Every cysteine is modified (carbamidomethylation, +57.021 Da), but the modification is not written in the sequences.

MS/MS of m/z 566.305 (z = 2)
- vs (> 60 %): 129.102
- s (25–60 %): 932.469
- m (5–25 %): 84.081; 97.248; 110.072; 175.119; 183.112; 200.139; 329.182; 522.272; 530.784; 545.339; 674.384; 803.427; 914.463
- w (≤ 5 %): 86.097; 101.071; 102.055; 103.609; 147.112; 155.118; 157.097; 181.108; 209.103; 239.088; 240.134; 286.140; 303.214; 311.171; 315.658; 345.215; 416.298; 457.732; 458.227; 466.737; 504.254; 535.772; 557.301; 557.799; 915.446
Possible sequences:
  AKEEEELKR: firm
Modifications: none
Theoretical neutral mass: 1130.5932 Da
Bond coverage: 8 of 8
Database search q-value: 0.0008
Protein match: TnT (TpnT, A0A7D5FZP1)
Residues: 63-71
Neutral mass: 1130.595 Da
Order taken from the database: none
Explained peaks: {"175.119": "y1", "303.214": "y2", "416.298": "y3", "545.339": "y4", "674.384": "y5", "803.427": "y6", "932.469": "y7", "466.737": "y7 2+", "530.784": "y8 2+", "200.139": "b2", "329.182": "b3", "458.227": "b4", "914.463": "y7-H2O", "915.446": "y7-NH3", "457.732": "y7-H2O 2+", "522.272": "y8-NH3 2+", "183.112": "b2-NH3", "311.171": "b3-H2O", "557.301": "precursor-H2O 2+", "84.081": "K-NH3 immonium", "86.097": "L/I immonium", "102.055": "E immonium", "557.799": "precursor-H2O 2+ isotope"}

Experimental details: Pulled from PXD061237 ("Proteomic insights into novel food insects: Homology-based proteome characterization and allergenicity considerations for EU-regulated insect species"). Experimental condition: material: dried whole insect powder. The protease here was trypsin. Recorded on Q Exactive HF.